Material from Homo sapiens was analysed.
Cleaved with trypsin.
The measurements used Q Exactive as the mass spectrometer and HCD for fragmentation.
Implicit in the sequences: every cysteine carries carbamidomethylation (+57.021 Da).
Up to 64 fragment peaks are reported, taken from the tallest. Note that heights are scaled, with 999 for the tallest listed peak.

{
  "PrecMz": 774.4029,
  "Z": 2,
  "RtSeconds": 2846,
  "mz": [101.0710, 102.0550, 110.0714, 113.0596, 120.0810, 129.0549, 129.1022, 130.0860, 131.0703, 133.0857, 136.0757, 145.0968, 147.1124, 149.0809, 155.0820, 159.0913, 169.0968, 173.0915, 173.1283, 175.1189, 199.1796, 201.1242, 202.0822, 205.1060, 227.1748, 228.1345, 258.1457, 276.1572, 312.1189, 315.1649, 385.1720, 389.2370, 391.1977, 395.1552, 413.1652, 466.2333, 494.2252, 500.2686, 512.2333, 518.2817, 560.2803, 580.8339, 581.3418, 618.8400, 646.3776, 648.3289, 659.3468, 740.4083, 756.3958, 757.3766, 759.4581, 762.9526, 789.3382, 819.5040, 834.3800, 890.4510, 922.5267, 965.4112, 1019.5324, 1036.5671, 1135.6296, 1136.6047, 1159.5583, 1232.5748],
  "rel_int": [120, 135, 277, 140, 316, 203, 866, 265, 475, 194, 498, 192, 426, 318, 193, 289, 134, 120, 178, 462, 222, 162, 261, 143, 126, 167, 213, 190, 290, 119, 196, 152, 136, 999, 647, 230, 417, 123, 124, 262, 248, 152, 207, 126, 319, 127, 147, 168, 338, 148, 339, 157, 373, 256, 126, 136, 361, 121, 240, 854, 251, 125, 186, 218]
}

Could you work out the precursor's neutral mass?
1546.791 Da, which is the difference m/z − 1.00728 multiplied by 2.

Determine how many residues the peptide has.
The peptide has 13 residues.

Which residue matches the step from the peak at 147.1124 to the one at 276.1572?
The match is glutamate (E): gap 129.0448, residue mass 129.0426.

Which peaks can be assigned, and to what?
Imm-Q (101.0710), Imm-E (102.0550), y1-18 (129.1022), y1-17 (130.0860), Imm-Y (136.0757), internal AT-28 (145.0968), y1 (147.1124), internal AT-18 (155.0820), internal AT (173.0915), internal TV-28 (173.1283), internal TV (201.1242), y2-18 (258.1457), y2 (276.1572), b3 (312.1189), internal TVN (315.1649), a4 (385.1720), y3 (389.2370), internal NYL (391.1977), b4-18 (395.1552), b4 (413.1652), b5-18 (494.2252), y4-18 (500.2686), b5 (512.2333), y4 (518.2817), y10^2 (618.8400), y5 (646.3776), y6 (759.4581), b7 (789.3382), y7 (922.5267), y8-17 (1019.5324), y8 (1036.5671), y9 (1135.6296), b10 (1159.5583)

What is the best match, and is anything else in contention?
[-17.0265]-QEATVNYLKELEK
Posterior probability: 99%

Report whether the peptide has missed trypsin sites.
The missed-cleavage count is 1, with no cut after K9.

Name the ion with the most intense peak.
m/z 395.1552: b4-18, the first 4 residues (QEAT), charge 1+ after loss of water.

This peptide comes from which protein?
Tetratricopeptide repeat protein 17 (TTC17, Q96AE7), residues 72 to 84.

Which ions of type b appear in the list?
b3, b4, b5, b7 and b10.